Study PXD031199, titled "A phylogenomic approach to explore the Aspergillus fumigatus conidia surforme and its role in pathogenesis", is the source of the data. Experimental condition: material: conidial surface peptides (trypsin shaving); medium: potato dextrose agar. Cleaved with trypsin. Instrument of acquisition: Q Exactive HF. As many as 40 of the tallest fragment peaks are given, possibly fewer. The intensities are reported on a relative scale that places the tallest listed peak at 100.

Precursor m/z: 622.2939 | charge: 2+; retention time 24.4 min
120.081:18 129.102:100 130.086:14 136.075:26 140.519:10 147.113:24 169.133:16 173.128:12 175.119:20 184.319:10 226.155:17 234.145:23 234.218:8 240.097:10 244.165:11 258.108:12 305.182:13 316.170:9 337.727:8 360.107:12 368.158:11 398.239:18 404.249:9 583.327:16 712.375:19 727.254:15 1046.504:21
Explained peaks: 147.113 is y1 +K | 234.145 is y2 +S | 305.182 is y3 +A | 404.249 is y4 +V | 368.158 is b3 +TEH | 727.254 is b6 +EDD | 129.102 is y1-H2O | 130.086 is y1-NH3 | 360.107 is int(EDD)
Rank 1: TEHEDDLVASK
ID confidence: very high, 99%
Modified residues: none | Calculated monoisotopic mass: 1242.5728 Da | Intensity explained: 46%